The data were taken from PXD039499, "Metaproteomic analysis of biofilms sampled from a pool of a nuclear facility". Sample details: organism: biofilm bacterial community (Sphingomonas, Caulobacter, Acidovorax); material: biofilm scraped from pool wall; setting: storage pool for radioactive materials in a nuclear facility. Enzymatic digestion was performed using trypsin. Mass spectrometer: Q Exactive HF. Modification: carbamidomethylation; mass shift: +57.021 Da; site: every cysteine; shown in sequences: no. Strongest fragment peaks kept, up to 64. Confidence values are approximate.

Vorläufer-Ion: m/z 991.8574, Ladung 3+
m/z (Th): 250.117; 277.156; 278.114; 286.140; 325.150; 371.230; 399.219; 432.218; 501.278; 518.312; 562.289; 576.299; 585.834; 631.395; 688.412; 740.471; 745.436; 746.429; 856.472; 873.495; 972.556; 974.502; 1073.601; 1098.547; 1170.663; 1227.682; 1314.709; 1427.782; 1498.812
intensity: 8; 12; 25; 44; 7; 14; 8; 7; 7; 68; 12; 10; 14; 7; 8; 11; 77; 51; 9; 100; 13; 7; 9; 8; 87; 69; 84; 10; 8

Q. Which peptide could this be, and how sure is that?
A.
#1 VADIYLASQYTSYAISGPTVQGGLPVFR, 90%

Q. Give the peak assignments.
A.
ion	m/z
y4	518.312
y5	631.395
y6	688.412
y7	745.436
y8	873.495
y9	972.556
y10	1073.601
y11	1170.663
y11^2+	585.834
y12	1227.682
y13	1314.709
y14	1427.782
y15	1498.812
b3	286.140
b4	399.219
b5	562.289
y4-NH3	501.278
y8-NH3	856.472
a4	371.230
int IY	277.156

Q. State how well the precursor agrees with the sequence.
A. The m/z calculates to 991.8501, so the error is +7.4 ppm.

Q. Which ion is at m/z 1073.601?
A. The annotation at m/z 1073.601 is y10, which stands for the last 10 residues (TVQGGLPVFR), charge 1+.

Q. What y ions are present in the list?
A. y4, y5, y6, y7, y8, y9, y10, y11, y12, y13, y14 and y15.